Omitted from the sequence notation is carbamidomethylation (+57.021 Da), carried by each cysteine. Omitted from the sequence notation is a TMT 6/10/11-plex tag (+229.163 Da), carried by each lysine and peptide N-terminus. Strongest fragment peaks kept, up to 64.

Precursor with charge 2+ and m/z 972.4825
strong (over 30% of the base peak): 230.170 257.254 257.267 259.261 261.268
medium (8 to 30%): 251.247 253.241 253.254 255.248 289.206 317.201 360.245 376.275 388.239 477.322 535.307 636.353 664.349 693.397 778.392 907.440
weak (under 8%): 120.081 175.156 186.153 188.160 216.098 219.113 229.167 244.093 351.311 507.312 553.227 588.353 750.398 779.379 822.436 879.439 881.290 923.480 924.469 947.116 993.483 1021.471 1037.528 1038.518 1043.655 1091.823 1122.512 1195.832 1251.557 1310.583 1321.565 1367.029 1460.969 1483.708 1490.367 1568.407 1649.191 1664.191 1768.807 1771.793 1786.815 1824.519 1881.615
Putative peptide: SAFENENTESETK (confidence 99%)
Monoisotopic mass: 1942.9526 Da; Error: -1.1 ppm; Cleavages seen: 11 of 12; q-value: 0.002; From protein: Reticulon-like protein (MGAL_10B026016, A0A8B6EAE0); Position in protein: 100-112; Species: Mytilus galloprovincialis; Peptide ends: one end was not made by the enzyme; Order not shown by the fragments: S10-E11
Peaks accounted for: 120.081 (imm(F)); 230.170 (tag ion); 289.206 (a1); 317.201 (b1); 360.245 (a2); 376.275 (y1); 388.239 (b2); 477.322 (y2); 507.312 (a3); 535.307 (b3); 588.353 (y3-H2O); 636.353 (a4); 664.349 (b4); 693.397 (y4); 750.398 (a5); 778.392 (b5); 822.436 (y5); 879.439 (a6); 907.440 (b6); 923.480 (y6); 993.483 (a7); 1021.471 (b7); 1037.528 (y7); 1251.557 (b9); 1321.565 (b10-NH3)

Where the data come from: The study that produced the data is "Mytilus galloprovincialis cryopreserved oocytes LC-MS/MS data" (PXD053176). Sample from Mytilus galloprovincialis. Sample conditions: material: oocytes; multiplexed conditions: seawater control, DMSO 1.5 M, ethylene glycol 1.5 M, each cryoprotectant with flash freezing or monitored slow freezing; fraction: 1. Cleavage enzyme: trypsin. Acquired on LTQ Orbitrap Elite.